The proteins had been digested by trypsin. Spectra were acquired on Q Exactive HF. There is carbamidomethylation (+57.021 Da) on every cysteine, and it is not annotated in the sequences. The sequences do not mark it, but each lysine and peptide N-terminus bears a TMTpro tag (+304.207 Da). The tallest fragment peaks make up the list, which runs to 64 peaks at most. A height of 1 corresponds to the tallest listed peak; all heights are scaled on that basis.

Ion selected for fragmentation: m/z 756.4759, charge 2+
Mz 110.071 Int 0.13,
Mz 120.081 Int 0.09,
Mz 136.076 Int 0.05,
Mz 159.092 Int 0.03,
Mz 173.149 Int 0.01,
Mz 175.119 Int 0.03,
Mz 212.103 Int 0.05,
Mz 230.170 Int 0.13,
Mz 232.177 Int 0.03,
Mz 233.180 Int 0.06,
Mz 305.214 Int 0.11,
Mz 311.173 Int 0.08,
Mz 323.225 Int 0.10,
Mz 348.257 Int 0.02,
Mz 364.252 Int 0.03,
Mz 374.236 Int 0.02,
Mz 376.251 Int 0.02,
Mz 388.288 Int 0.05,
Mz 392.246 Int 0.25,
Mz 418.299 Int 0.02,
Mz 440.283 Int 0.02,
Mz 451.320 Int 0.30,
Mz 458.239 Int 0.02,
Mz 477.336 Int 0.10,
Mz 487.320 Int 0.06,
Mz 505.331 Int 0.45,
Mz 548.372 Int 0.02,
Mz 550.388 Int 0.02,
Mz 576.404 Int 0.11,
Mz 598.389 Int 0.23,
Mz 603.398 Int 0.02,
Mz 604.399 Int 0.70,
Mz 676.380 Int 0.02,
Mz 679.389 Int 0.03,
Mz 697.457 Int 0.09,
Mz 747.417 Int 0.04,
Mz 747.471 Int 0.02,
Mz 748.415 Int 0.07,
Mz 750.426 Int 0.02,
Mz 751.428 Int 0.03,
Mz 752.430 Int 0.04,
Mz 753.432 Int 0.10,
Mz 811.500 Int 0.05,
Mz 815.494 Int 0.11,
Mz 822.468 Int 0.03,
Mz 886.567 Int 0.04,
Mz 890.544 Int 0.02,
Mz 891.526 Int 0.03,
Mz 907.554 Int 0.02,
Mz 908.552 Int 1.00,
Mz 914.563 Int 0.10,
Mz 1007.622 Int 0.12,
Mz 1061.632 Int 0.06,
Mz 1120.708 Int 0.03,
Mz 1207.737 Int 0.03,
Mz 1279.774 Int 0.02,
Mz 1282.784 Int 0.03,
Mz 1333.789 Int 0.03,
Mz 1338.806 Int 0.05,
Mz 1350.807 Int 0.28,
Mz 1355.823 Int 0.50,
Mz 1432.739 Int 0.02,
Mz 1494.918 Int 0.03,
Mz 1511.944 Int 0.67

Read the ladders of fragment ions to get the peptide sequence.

The neutral mass calculated from the precursor m/z 756.4759 and charge 2+ is 1510.937 Da.

We read the y series from the C-terminus, starting from water plus a proton (19.018):
y1 451.320: +432.302 = K(+304.21)
y2 598.389: +147.069 = F
y3 697.457: +99.068 = V
y4 811.500: +114.043 = N
y5 908.552: +97.052 = P
y6 1007.622: +99.070 = V
y7 1120.708: +113.086 = L/I
Going from the last y ion to the whole peptide (MH+): 391.24 = S with the terminal +304.21

The b series is read from the N-terminus and starts from a proton (1.007):
b1 392.246: +391.239 = S with the terminal +304.21
b2 505.331: +113.085 = L/I
b3 604.399: +99.068 = V
b5 815.494: +211.095 = a mass that would fit N + P
b6 914.563: +99.069 = V
b7 1061.632: +147.069 = F
From: last b ion; to: whole peptide (MH+ - H2O); difference: 432.30 = K(+304.21)

The matching sequence is SIVPNVFK, which has a calculated mass of 1510.937 Da. Caveat: nothing in these steps tells L from I.

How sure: firm, 99%
Identified fragments:
451.32 y1 +K
598.39 y2 +F
697.46 y3 +V
811.50 y4 +N
908.55 y5 +P
1007.62 y6 +V
1120.71 y7 +I
392.25 b1 +S
505.33 b2 +I
604.40 b3 +V
815.49 b5 +PN
914.56 b6 +V
1061.63 b7 +F
891.53 y5-NH3
487.32 b2-H2O
364.25 a1
477.34 a2
576.40 a3
886.57 a6
747.47 prec-H2O^2
1511.94 prec
212.10 internal PN
311.17 internal VPN
458.24 internal PNVF
120.08 imm. F
305.21 tag ion